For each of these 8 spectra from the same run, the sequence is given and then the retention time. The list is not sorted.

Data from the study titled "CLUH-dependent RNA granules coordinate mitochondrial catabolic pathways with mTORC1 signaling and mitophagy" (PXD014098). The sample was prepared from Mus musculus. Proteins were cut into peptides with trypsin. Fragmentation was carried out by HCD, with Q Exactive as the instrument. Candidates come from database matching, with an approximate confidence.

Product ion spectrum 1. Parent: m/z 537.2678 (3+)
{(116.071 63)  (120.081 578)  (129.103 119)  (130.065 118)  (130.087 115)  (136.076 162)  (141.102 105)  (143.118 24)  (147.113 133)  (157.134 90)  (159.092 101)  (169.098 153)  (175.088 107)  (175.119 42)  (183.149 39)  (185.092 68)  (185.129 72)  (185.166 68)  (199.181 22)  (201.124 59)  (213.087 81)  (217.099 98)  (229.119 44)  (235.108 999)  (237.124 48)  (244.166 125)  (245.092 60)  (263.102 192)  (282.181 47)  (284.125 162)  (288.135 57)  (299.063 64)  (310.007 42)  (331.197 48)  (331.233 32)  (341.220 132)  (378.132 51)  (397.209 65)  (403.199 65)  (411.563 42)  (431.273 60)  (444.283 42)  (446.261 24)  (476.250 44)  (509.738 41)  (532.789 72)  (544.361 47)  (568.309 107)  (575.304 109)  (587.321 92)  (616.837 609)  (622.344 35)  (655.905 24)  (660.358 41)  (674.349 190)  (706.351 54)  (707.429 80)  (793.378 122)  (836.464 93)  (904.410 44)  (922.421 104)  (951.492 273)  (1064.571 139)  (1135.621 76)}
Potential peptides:
- DFDPAIN[Deamidated]EYLQRK | near certain
Ions assigned: y1 147.113; y3 431.273; y4 544.361; y5 707.429; y6 836.464; y7 951.492; y7^2 476.250; y8 1064.571; y8^2 532.789; y9 1135.621; y9^2 568.309; y10^2 616.837; y10^3 411.563; y11^2 674.349; b2 263.102; b3 378.132; y1-18 129.103; y1-17 130.087; b2-18 245.092; a2 235.108; internal PA-28 141.102; internal AI-28 157.134; internal PA 169.098; internal DP-28 185.092; internal AI 185.129; internal IN[Deamidated]-28 201.124; internal DP 213.087; internal IN[Deamidated] 229.119; internal PAI 282.181; internal DPA 284.125; internal DPAI 397.209; imm. F 120.081; imm. Y 136.076
Retention time: 129.4 min

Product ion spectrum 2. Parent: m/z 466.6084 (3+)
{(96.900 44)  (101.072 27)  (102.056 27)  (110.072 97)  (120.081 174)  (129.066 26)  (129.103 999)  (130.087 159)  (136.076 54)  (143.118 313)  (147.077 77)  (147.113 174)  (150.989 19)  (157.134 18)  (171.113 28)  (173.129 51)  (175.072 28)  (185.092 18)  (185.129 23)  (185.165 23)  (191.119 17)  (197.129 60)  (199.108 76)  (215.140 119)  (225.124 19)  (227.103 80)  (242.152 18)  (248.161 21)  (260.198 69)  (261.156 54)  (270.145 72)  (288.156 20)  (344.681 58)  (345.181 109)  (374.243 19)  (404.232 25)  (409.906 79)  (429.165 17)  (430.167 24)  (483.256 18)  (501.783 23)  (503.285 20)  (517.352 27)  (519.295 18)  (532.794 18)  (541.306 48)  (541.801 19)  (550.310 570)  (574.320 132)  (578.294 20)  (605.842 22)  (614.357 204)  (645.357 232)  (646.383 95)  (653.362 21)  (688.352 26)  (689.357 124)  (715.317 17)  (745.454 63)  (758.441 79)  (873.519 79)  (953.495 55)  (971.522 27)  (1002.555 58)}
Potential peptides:
- GLKPEQVERLTK | near certain
Ions assigned: y1 147.113; y2 248.161; y4 517.352; y5 646.383; y6 745.454; y7 873.519; y8 1002.555; y8^2 501.783; y9^2 550.310; y10^2 614.357; y10^3 409.906; b2 171.113; b6 653.362; b9^2 519.295; y1-18 129.103; y1-17 130.087; y9-18^2 541.306; y9-17^2 541.801; y10-17^2 605.842; a2 143.118; internal KPEQ 483.256; imm. Q 101.072; imm. E 102.056
Retention time: 56.8 min

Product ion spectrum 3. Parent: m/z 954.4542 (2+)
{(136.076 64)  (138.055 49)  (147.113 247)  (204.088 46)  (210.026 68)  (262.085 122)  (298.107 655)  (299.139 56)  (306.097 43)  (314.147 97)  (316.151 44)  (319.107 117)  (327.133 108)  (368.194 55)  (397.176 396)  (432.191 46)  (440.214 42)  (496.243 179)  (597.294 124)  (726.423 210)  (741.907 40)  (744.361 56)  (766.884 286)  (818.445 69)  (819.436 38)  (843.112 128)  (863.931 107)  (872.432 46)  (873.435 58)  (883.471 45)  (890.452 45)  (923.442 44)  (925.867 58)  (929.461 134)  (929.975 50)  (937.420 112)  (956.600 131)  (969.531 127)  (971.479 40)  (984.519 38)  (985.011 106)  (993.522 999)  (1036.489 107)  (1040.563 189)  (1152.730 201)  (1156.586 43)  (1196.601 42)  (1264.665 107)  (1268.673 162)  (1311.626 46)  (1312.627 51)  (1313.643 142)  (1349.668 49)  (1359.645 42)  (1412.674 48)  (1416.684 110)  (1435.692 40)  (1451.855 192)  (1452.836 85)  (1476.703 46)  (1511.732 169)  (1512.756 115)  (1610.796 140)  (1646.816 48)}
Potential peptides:
- NM[Oxidation]GLYGERVGAFTVVC[Trioxidation]K | very likely
Ions assigned: y1 147.113; y2 298.107; y3 397.176; y4 496.243; y5 597.294; y6 744.361; y8 872.432; y9 971.479; y12 1313.643; y13 1476.703; y15 1646.816; b2 262.085; b3 319.107; b4 432.191; b8 937.420; b9 1036.489; b12 1311.626; b13 1412.674; b14 1511.732; b15 1610.796; b4-64 368.194; imm. Y 136.076; b12 13C 1312.627
Retention time: 121.1 min

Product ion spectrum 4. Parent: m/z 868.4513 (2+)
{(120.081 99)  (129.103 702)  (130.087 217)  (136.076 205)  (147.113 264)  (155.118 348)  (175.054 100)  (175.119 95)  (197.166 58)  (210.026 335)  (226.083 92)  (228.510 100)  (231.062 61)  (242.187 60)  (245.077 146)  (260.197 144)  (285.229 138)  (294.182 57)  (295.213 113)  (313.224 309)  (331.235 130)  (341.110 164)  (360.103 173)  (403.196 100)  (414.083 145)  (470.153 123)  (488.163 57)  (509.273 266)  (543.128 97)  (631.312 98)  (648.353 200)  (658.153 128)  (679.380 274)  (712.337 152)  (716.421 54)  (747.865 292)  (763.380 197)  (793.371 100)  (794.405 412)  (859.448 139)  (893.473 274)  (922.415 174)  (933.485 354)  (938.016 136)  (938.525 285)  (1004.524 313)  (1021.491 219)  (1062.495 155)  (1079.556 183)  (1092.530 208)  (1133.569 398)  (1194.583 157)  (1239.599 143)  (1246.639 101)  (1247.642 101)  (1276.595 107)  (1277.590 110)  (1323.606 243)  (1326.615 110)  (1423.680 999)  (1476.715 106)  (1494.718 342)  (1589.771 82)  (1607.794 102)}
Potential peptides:
- KIAPSFAVESMEDALK | near certain
Ions assigned: y1 147.113; y2 260.197; y3 331.235; y7 793.371; y8 922.415; y9 1021.491; y10 1092.530; y11 1239.599; y12 1326.615; y13 1423.680; y13^2 712.337; y14 1494.718; y14^2 747.865; y15 1607.794; b2 242.187; b3 313.224; b14 1476.715; b15 1589.771; y1-18 129.103; y1-17 130.087; b3-18 295.213; a3 285.229; prec-18^2 859.448; internal APSF 403.196; internal PSFAVE 631.312; imm. F 120.081
Retention time: 147.0 min

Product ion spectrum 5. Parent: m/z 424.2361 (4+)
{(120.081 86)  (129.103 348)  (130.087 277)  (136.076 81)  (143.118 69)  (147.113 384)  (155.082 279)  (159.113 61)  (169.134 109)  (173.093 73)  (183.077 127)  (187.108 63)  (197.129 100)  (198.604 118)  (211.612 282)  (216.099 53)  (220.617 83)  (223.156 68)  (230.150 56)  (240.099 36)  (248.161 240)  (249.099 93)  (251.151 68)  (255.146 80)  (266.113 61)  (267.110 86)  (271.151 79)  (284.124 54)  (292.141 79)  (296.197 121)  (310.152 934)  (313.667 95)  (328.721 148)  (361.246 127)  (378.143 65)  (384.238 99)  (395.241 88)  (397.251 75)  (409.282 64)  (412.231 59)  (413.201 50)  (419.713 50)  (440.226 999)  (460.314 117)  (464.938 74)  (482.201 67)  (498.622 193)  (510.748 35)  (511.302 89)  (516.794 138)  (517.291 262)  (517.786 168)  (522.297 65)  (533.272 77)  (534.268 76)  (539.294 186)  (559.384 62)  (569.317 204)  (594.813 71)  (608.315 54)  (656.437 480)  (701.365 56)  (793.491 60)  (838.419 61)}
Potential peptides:
- EATRVSQEHPVVLTK | near certain
Ions assigned: y1 147.113; y2 248.161; y3 361.246; y4 460.314; y5 559.384; y6 656.437; y6^2 328.721; y7 793.491; y7^2 397.251; y10^2 569.317; y12^3 464.938; y13^3 498.622; y14^3 522.297; y1-18 129.103; y1-17 130.087; y2-18 230.150; y9-18^2 516.794; y9-17^2 517.291; b2-18 183.077; b3-18 284.124; b4-18 440.226; b4-18^2 220.617; b5-18 539.294; b6-18^2 313.667; b9-18^2 510.748; a2 173.093; internal VS-28 159.113; internal PV-28 169.134; internal VS 187.108; internal PV 197.129; internal SQ 216.099; internal EH-18 249.099; internal EH 267.110; internal PVV 296.197; internal PVVL 409.282; internal SQEH 482.201
Retention time: 47.8 min

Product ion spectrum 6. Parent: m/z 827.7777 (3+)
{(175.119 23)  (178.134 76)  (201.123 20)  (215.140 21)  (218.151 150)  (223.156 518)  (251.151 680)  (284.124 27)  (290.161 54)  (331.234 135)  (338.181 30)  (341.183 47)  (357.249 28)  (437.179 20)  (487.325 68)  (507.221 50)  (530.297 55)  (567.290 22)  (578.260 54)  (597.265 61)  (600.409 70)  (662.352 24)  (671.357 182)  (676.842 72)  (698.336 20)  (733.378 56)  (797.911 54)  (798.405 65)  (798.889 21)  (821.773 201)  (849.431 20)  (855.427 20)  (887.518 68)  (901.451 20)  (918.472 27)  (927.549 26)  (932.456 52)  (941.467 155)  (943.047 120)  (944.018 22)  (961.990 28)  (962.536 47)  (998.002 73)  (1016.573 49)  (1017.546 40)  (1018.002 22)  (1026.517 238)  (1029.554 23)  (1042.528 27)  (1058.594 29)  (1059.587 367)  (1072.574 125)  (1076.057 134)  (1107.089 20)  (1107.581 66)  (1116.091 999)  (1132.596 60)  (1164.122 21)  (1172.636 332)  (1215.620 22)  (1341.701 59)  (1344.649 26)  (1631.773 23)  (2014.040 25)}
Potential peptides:
- HLSSGDLLRQNMLQ[Deamidated]GTEIGVLAK | near certain
Ions assigned: y2 218.151; y3 331.234; y5 487.325; y6 600.409; y9 887.518; y10 1016.573; y17^2 943.047; y20^2 1072.574; y21^2 1116.091; y22^2 1172.636; b2 251.151; b3 338.181; b6 597.265; b10 1107.581; b12^2 676.842; b13^2 733.378; b14^2 797.911; b17^2 941.467; b18^2 998.002; b19^2 1026.517; b20^2 1076.057; b21^2 1132.596; y2-17 201.123; y21-18^2 1107.089; y22-17^2 1164.122; b17-18^2 932.456; b19-17^2 1018.002; a2 223.156; prec-18^3 821.773
Retention time: 155.8 min

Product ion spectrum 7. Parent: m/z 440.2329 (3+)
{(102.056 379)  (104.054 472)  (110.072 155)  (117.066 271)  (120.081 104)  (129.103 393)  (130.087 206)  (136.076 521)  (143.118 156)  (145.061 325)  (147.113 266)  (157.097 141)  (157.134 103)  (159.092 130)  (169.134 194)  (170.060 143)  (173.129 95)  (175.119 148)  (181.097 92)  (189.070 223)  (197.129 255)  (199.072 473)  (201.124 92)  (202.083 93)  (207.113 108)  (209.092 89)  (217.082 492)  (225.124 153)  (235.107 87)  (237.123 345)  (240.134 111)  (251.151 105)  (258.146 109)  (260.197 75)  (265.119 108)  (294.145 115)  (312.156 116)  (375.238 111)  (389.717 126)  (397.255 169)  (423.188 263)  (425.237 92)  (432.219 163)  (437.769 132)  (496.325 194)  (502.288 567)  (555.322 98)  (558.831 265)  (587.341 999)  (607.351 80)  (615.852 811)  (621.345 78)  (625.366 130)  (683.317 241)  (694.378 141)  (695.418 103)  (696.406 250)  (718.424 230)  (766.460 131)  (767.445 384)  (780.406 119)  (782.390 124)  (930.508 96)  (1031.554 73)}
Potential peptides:
- MGVTYAAQ[Deamidated]VHLK | near certain
Ions assigned: y1 147.113; y2 260.197; y3 397.255; y4 496.325; y5 625.366; y6 696.406; y7 767.445; y8 930.508; y9 1031.554; b2 189.070; y1-18 129.103; y1-17 130.087; internal GVT-18 240.134; internal GVT 258.146; imm. M 104.054; imm. H 110.072; imm. Y 136.076
Retention time: 90.7 min

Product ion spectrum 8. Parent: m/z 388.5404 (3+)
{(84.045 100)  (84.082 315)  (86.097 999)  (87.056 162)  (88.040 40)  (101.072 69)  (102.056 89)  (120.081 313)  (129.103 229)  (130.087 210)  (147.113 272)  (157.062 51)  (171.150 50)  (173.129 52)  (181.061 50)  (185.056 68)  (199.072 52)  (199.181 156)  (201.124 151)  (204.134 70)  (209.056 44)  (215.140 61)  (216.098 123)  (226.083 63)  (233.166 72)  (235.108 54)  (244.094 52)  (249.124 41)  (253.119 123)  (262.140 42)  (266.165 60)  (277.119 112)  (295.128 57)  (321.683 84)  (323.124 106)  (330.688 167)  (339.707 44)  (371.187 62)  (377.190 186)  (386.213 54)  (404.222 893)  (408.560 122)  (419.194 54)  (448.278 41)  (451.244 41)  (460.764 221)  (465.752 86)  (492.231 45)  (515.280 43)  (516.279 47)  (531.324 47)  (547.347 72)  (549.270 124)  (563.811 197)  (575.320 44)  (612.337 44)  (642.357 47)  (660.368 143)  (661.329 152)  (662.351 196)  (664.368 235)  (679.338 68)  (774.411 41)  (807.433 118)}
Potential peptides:
- NELFQ[Deamidated]RLDK | near certain
Ions assigned: y1 147.113; y2 262.140; y4 531.324; y4^2 266.165; y5 660.368; y5^2 330.688; y6 807.433; y6^2 404.222; y7^2 460.764; b2 244.094; y1-18 129.103; y1-17 130.087; y5-18 642.357; y5-18^2 321.683; y8-18^2 516.279; b2-18 226.083; a1 87.056; a2 216.098; internal FQ[Deamidated]-28 249.124; internal FQ[Deamidated] 277.119; imm. E-18 84.045; imm. K-17 84.082; imm. L/I 86.097; imm. D 88.040; imm. E 102.056; imm. F 120.081
Retention time: 79.6 min